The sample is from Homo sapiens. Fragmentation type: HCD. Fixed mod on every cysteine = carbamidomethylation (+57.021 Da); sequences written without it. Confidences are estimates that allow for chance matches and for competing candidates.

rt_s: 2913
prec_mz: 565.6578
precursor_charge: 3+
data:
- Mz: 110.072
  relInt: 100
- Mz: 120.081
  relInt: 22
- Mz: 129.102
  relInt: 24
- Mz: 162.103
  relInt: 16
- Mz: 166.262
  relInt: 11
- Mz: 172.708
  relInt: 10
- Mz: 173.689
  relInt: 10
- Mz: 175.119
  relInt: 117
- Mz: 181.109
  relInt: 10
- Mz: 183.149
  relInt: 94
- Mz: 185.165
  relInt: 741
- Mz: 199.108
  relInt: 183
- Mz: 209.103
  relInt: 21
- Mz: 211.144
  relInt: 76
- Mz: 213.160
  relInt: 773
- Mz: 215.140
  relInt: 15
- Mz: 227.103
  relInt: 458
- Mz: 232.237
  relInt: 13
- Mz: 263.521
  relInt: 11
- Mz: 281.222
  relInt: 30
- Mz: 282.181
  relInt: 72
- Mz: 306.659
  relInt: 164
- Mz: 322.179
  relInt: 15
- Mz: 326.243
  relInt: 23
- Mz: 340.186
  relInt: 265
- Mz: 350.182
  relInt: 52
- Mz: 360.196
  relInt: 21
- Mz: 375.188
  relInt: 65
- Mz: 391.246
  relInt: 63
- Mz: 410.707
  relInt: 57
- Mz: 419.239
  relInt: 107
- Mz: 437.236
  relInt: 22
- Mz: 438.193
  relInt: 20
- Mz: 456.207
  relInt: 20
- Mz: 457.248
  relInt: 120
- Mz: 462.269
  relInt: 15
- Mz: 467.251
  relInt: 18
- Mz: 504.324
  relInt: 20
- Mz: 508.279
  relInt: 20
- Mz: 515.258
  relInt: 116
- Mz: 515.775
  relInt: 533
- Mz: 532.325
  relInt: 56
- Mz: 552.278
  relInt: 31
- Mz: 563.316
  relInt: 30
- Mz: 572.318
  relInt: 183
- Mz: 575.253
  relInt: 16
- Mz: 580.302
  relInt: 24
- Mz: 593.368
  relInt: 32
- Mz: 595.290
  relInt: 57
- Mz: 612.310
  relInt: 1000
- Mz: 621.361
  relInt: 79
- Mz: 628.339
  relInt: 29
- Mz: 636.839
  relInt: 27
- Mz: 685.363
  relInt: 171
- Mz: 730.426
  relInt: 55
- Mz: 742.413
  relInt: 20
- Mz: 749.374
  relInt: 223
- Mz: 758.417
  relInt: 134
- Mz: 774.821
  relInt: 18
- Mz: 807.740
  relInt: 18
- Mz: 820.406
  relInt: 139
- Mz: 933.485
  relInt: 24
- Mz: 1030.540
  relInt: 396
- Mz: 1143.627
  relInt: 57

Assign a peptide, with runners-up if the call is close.
LVIPELPLAHPPNER
Assignment confidence: 0.99

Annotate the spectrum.
110.072 (H immonium); 175.119 (y1); 181.109 (int AH-CO); 183.149 (int IP-CO); 185.165 (a2); 199.108 (int PE-CO); 209.103 (int AH); 211.144 (int IP); 213.160 (b2); 227.103 (int PE); 282.181 (int PLA); 306.659 (y5²⁺); 322.179 (int IPE-H2O); 326.243 (b3); 340.186 (int IPE); 375.188 (y6²⁺); 410.707 (y7²⁺); 419.239 (int PLAH); 437.236 (int PELP); 457.248 (y12³⁺); 467.251 (y8²⁺); 515.258 (y4); 515.775 (y9²⁺); 563.316 (y10-H2O²⁺); 572.318 (y10²⁺); 612.310 (y5); 621.361 (int PELPLA); 636.839 (y11²⁺); 685.363 (y12²⁺); 749.374 (y6); 820.406 (y7); 933.485 (y8); 1030.540 (y9); 1143.627 (y10)